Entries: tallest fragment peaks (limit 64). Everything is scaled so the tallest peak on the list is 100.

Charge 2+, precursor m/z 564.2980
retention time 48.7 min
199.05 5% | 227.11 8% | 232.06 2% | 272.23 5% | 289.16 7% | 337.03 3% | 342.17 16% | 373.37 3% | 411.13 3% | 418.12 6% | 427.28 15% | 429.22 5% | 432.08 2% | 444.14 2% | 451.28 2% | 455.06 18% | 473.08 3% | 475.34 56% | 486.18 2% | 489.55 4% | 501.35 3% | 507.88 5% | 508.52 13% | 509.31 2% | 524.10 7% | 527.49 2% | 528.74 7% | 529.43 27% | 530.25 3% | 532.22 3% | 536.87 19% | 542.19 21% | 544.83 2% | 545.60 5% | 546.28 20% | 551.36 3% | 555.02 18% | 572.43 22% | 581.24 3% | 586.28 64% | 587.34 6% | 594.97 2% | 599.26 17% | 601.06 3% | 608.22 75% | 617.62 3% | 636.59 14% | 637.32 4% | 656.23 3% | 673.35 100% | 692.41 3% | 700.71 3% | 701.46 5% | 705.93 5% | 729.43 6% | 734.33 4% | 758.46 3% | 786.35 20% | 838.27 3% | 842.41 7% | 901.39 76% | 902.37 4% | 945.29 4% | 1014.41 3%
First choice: ILDISGPC(cam)PR
Certainty: near certain
Competing matches: -
PTMs: carbamidomethylation on C8
Formula: C48H82N14O15S
Theoretical neutral mass: 1126.5805 Da
Matched intensity: 51%
Cleavages seen: 8 of 9
Species: Nephila pilipes
Peptide ends: one end was not made by the enzyme
Stretches of unproven order: P9-R10
Assigned peaks: 199.05 (a2); 227.11 (b2); 272.23 (y2); 342.17 (b3); 427.28 (a4); 432.08 (y3); 455.06 (b4); 542.19 (b5); 555.02 (precursor-H2O(2+)); 581.24 (b6-H2O); 586.28 (y5); 587.34 (y5+i); 599.26 (b6); 656.23 (y6-NH3); 673.35 (y6); 786.35 (y7); 901.39 (y8); 902.37 (y8+i); 1014.41 (y9)

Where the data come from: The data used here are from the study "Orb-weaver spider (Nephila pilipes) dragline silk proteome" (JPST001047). Derived from Nephila pilipes. The sample: material: dragline silk. Proteins were cut into peptides with trypsin. Tandem mass spectra were obtained on LTQ Orbitrap. Expect fragment mass errors of up to 0.5 m/z.